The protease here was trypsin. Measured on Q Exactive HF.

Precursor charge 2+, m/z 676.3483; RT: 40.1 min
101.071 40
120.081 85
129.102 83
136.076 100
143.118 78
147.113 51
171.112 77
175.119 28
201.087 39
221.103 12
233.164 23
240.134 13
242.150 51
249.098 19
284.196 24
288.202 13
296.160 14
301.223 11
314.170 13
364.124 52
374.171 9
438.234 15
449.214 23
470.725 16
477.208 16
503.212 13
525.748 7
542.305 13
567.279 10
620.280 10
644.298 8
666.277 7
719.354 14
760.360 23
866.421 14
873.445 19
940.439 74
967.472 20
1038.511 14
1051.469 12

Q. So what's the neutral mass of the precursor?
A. The neutral mass is 1350.682 Da, from (m/z − 1.00728) × 2.

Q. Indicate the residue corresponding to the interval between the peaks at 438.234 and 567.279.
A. With a residue mass of 129.043, glutamate (E) matches the gap of 129.045.

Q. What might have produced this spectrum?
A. AVLQPFEEYQK
Chance of being right: 0.99

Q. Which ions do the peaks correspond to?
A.
101.071,imm. Q
120.081,imm. F
129.102,y_1-H2O
136.076,imm. Y
143.118,a_2
147.113,y_1
171.112,b_2
242.150,int(LQ)
284.196,b_3
374.171,int(PFE)
438.234,y_3
470.725,y_7++
503.212,int(PFEE)
525.748,y_8-H2O++
567.279,y_4
666.277,int(PFEEY)
940.439,y_7
1051.469,y_8-NH3

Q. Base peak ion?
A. It is imm. Y at m/z 136.076: the immonium ion of tyrosine.

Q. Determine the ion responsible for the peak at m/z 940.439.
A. The peak at m/z 940.439 is the ion y_7, which here means the last 7 residues (PFEEYQK), charge 1+.

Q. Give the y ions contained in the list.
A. y1, y3, y4 and y7.